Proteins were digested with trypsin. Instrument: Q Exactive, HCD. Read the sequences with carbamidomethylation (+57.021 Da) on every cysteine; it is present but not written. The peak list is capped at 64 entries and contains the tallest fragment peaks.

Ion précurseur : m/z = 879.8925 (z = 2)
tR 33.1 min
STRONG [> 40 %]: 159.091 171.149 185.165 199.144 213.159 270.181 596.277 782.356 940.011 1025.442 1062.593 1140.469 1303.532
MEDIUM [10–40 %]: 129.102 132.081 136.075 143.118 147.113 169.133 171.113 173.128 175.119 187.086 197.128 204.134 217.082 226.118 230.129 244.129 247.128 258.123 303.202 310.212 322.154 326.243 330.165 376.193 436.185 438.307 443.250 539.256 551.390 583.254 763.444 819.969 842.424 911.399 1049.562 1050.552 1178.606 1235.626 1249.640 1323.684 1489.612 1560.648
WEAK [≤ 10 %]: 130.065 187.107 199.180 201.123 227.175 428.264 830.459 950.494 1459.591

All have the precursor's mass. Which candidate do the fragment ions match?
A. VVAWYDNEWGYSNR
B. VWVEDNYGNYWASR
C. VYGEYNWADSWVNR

A. The counts of b and y ions that match are 13 for A, 1 for B and 1 for C.

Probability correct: 0.90
Peak assignments: imm Y at 136.075 | internal VA-CO at 143.118 | imm W at 159.091 | internal VA at 171.113 | a2+ at 171.149 | y1+ at 175.119 | b2+ at 199.144 | internal AW-CO at 230.129 | internal AW at 258.123 | b3+ at 270.181 | y3+ at 376.193 | y4+ at 539.256 | y5+ at 596.277 | y6+ at 782.356 | y7+ at 911.399 | y8+ at 1025.442 | y9+ at 1140.469 | y10+ at 1303.532 | y11+ at 1489.612 | y12+ at 1560.648